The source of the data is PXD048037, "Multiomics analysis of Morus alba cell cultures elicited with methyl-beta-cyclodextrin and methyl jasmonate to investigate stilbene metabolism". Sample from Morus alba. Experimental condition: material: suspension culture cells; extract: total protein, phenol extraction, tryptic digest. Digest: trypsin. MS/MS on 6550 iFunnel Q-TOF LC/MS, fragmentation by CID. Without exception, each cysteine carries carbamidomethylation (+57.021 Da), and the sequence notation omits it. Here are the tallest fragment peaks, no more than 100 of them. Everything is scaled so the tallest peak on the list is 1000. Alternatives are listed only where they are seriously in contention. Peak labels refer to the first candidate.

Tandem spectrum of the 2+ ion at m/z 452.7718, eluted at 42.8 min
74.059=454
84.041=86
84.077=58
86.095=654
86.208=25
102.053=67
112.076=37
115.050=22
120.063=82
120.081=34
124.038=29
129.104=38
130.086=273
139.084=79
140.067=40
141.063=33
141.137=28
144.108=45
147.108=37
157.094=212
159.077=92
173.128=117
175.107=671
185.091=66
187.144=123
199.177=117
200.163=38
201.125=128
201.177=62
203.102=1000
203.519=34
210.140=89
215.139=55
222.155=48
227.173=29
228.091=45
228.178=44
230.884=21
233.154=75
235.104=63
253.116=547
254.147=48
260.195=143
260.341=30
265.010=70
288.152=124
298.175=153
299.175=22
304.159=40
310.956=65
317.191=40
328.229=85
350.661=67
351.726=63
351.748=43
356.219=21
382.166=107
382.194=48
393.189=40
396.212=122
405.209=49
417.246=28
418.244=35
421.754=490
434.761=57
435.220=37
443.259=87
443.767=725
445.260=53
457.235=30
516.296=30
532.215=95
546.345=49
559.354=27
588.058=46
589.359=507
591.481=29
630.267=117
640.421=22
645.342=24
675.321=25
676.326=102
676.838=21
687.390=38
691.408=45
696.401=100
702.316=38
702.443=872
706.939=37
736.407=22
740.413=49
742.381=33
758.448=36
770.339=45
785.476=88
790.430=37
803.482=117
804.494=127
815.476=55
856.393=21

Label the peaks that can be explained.
260.195 y2+ +IK, 589.359 y5+ +TEV, 702.443 y6+ +I, 351.726 y6++, 803.482 y7+ +T, 203.102 b2+ +TT, 645.342 b6+, 130.086 y1-NH3+, 785.476 y7-H2O+, 185.091 b2-H2O+, 298.175 b3-H2O+, 740.413 b7-H2O+, 74.059 a1+, 175.107 a2+, 443.767 precursor-H2O++, 187.144 internal TI-CO, 215.139 internal TI, 86.095 imm L/I, 102.053 imm E

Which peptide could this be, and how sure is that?
TTITEVIK
Estimated confidence: 85%

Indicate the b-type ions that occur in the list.
b2 and b6.